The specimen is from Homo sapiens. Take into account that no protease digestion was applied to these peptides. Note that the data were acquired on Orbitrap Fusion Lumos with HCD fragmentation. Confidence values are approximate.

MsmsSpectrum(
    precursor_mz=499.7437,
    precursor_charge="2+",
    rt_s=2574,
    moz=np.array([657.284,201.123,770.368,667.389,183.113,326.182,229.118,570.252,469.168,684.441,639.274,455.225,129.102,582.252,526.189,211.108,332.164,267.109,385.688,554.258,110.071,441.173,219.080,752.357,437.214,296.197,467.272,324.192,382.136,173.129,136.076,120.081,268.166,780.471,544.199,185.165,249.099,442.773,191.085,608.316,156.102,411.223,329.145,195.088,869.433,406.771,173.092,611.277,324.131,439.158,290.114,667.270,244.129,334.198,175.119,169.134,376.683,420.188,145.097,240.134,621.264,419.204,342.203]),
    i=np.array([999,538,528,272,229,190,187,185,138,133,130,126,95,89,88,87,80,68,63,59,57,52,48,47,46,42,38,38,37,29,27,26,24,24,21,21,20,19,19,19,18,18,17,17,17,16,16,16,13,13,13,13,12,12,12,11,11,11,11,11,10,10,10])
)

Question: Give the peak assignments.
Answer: 110.07 is H immonium, 195.09 is internal-HG, 201.12 is a2, 211.11 is b2-H2O, 229.12 is b2, 249.10 is internal-EH-H2O, 267.11 is internal-EH, 324.13 is internal-EHG, 324.19 is b3-H2O, 326.18 is y3, 329.15 is y6^2, 342.20 is b3, 376.68 is y7-H2O^2, 382.14 is internal-DEH, 385.69 is y7^2, 411.22 is b4-H2O, 437.21 is y4-H2O, 439.16 is internal-DEHG, 455.23 is y4, 469.17 is internal-SDEH, 570.25 is y5, 639.27 is y6-H2O, 657.28 is y6, 752.36 is y7-H2O, 770.37 is y7, 869.43 is y8

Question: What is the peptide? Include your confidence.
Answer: EVISDEHGI (confident)

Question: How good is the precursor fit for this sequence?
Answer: Compared with the calculated m/z (499.7431), the error amounts to +1.2 ppm.

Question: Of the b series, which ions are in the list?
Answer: b2 and b3.